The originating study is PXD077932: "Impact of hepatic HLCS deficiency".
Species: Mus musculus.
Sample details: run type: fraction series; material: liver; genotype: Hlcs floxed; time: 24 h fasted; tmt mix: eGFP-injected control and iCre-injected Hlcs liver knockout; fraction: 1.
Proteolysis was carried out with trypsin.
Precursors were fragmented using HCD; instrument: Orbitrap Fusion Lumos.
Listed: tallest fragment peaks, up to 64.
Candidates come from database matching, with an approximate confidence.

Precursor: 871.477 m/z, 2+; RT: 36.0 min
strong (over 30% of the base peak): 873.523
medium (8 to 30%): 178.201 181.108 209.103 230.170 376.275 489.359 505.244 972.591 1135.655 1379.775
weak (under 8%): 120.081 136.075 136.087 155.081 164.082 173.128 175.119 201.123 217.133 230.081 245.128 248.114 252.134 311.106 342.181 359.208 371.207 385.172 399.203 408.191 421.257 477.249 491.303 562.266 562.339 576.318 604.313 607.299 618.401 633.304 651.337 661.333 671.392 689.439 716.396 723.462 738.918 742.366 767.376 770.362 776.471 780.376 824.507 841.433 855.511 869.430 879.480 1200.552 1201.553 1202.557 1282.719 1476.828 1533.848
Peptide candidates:
#1 HAGPPFYVPSAELK(+229.16), probability 99%
Mods: a TMT 6/10/11-plex tag on K14 | Molecular formula: C80[13C]4H125N18[15N]O21 | Matched intensity: 76% | Backbone bonds with an ion: 12 of 13 | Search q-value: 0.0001 | Organism: Mus musculus | Observed mass: 1740.939 Da
Peak annotations: 120.081 -> imm(F), 136.075 -> imm(Y), 155.081 -> int(GP), 181.108 -> a2, 209.103 -> b2, 217.133 -> int(PF-CO), 230.170 -> whole tag, 245.128 -> int(PF), 248.114 -> b3-H2O, 252.134 -> int(GPP), 342.181 -> int(PPF), 376.275 -> y1, 385.172 -> int(PSAE), 399.203 -> int(GPPF), 408.191 -> int(PFY), 489.359 -> y2, 505.244 -> int(PPFY), 604.313 -> int(PPFYV), 607.299 -> b6, 618.401 -> y3, 689.439 -> y4, 738.918 -> y11^2, 742.366 -> a7, 770.362 -> b7, 776.471 -> y5, 841.433 -> a8, 855.511 -> y6-H2O, 869.430 -> b8, 873.523 -> y6, 972.591 -> y7, 1135.655 -> y8, 1282.719 -> y9, 1379.775 -> y10, 1476.828 -> y11, 1533.848 -> y12